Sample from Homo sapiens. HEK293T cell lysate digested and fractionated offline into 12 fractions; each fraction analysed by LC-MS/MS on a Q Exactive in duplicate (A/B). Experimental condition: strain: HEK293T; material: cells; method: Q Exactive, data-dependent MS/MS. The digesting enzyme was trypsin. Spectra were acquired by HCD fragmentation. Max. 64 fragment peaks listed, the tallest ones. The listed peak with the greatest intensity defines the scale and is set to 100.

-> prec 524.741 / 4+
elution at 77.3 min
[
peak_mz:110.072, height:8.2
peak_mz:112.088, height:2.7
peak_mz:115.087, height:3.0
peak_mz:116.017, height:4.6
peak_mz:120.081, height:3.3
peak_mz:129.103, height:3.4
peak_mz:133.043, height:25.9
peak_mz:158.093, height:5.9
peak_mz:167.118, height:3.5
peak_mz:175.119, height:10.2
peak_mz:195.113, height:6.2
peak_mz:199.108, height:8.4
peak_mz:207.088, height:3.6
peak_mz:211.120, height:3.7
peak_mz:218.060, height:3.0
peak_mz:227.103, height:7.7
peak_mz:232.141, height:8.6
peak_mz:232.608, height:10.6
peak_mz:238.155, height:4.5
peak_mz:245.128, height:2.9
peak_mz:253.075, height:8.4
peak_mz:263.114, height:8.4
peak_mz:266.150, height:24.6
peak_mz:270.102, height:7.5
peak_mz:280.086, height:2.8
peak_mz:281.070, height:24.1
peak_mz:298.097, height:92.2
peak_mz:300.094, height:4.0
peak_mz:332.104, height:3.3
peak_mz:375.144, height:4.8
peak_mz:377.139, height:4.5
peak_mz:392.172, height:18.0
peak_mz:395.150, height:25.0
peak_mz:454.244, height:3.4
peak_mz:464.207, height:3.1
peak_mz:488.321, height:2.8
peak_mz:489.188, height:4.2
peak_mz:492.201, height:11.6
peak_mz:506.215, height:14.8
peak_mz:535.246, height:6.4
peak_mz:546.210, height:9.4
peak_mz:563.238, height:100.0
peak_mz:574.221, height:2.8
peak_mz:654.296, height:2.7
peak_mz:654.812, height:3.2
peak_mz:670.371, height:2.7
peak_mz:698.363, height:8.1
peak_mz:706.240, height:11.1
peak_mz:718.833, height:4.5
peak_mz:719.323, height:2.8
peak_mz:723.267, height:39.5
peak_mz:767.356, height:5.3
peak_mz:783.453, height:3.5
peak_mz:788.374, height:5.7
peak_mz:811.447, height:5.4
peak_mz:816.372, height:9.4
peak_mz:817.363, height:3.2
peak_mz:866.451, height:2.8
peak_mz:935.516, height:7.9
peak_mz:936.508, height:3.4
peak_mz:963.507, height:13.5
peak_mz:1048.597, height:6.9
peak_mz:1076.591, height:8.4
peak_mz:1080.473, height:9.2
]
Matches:
1. C[+57.0215]HPPAPEARPFIC[+57.0215]GNC[+57.0215]GR 0.99
Formula: C87H134N30O25S3; Calculated monoisotopic mass: 2094.9299 Da; Bond coverage: 12 of 17; Precursor neutral mass: 2094.935 Da; Residues the ladder does not order: C1-H2, E7-R9, P10-I12
Assignments:
[
peak_mz:110.072, height:8.2, label:imm(H)
peak_mz:112.088, height:2.7, label:imm(R-NH3)
peak_mz:115.087, height:3.0, label:unknown
peak_mz:116.017, height:4.6, label:unknown
peak_mz:120.081, height:3.3, label:imm(F)
peak_mz:129.103, height:3.4, label:unknown
peak_mz:133.043, height:25.9, label:a1
peak_mz:158.093, height:5.9, label:y1-NH3
peak_mz:167.118, height:3.5, label:internal PP-CO
peak_mz:175.119, height:10.2, label:y1
peak_mz:195.113, height:6.2, label:internal PP
peak_mz:199.108, height:8.4, label:internal PE-CO
peak_mz:207.088, height:3.6, label:unknown
peak_mz:211.120, height:3.7, label:unknown
peak_mz:218.060, height:3.0, label:internal C[+57.0215]G
peak_mz:227.103, height:7.7, label:internal PE
peak_mz:232.141, height:8.6, label:y2
peak_mz:232.608, height:10.6, label:unknown
peak_mz:238.155, height:4.5, label:unknown
peak_mz:245.128, height:2.9, label:internal PF
peak_mz:253.075, height:8.4, label:unknown
peak_mz:263.114, height:8.4, label:unknown
peak_mz:266.150, height:24.6, label:internal PPA
peak_mz:270.102, height:7.5, label:a2
peak_mz:280.086, height:2.8, label:b2-H2O
peak_mz:281.070, height:24.1, label:unknown
peak_mz:298.097, height:92.2, label:b2
peak_mz:300.094, height:4.0, label:unknown
peak_mz:332.104, height:3.3, label:internal C[+57.0215]GN
peak_mz:375.144, height:4.8, label:y3-NH3
peak_mz:377.139, height:4.5, label:b3-H2O
peak_mz:392.172, height:18.0, label:y3
peak_mz:395.150, height:25.0, label:b3
peak_mz:454.244, height:3.4, label:internal PEAR
peak_mz:464.207, height:3.1, label:a4
peak_mz:488.321, height:2.8, label:unknown
peak_mz:489.188, height:4.2, label:y4-NH3
peak_mz:492.201, height:11.6, label:b4
peak_mz:506.215, height:14.8, label:y4
peak_mz:535.246, height:6.4, label:a5
peak_mz:546.210, height:9.4, label:y5-NH3
peak_mz:563.238, height:100.0, label:b5
peak_mz:574.221, height:2.8, label:unknown
peak_mz:654.296, height:2.7, label:unknown
peak_mz:654.812, height:3.2, label:unknown
peak_mz:670.371, height:2.7, label:unknown
peak_mz:698.363, height:8.1, label:internal PEARPF
peak_mz:706.240, height:11.1, label:y6-NH3
peak_mz:718.833, height:4.5, label:y12++
peak_mz:719.323, height:2.8, label:unknown
peak_mz:723.267, height:39.5, label:y6
peak_mz:767.356, height:5.3, label:b13++
peak_mz:783.453, height:3.5, label:unknown
peak_mz:788.374, height:5.7, label:unknown
peak_mz:811.447, height:5.4, label:unknown
peak_mz:816.372, height:9.4, label:unknown
peak_mz:817.363, height:3.2, label:unknown
peak_mz:866.451, height:2.8, label:unknown
peak_mz:935.516, height:7.9, label:unknown
peak_mz:936.508, height:3.4, label:unknown
peak_mz:963.507, height:13.5, label:unknown
peak_mz:1048.597, height:6.9, label:unknown
peak_mz:1076.591, height:8.4, label:unknown
peak_mz:1080.473, height:9.2, label:y9
]